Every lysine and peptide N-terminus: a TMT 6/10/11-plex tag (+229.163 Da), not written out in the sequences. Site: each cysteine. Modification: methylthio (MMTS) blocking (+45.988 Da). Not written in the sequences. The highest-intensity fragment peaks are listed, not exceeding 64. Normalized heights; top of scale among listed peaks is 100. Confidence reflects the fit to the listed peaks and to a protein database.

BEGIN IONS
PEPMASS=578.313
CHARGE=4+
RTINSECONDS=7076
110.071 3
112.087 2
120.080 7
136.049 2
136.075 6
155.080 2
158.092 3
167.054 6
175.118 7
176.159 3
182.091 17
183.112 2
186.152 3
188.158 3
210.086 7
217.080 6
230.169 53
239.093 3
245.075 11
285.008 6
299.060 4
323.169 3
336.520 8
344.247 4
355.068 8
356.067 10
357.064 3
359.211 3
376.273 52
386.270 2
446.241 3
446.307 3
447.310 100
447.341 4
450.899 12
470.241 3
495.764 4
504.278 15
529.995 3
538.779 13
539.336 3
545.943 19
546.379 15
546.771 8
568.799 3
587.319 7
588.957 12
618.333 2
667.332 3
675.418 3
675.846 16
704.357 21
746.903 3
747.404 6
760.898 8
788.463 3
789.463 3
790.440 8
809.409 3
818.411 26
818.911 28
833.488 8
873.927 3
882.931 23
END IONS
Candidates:
- RKCDEVDGIDEVAK (confidence 99%)
Modified residues: only the fixed ones; Elemental formula: C89[13C]12H171N22[15N]3O31S2; Monoisotopic mass: 2309.2328 Da; Matched intensity: 71%; Bond coverage: 11 of 13; Source protein: Poly [ADP-ribose] polymerase 1 (Parp1, P27008); Location: 208-221
Peak annotations:
imm. R-NH3 112.087
int(DE-CO) 217.080
intact tag 230.169
int(DE) 245.075
b4+++ 336.520
y1 376.273
b1 386.270
y2 447.310
b7+++ 450.899
b4-NH3++ 495.764
b4++ 504.278
b10+++ 545.943
y3 546.379
b5++ 568.799
b11+++ 588.957
b6++ 618.333
b7-NH3++ 667.332
y4 675.418
b7++ 675.846
b8++ 704.357
b9++ 760.898
y5 790.440
b10-H2O++ 809.409
b10++ 818.411
b10++ M+1 818.911
b11-H2O++ 873.927
b11++ 882.931

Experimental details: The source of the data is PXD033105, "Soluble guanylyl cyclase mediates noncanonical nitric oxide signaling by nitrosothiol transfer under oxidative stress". The study's record names Mus musculus and Rattus norvegicus. The protease used was trypsin. The instrument in this experiment was Q Exactive HF.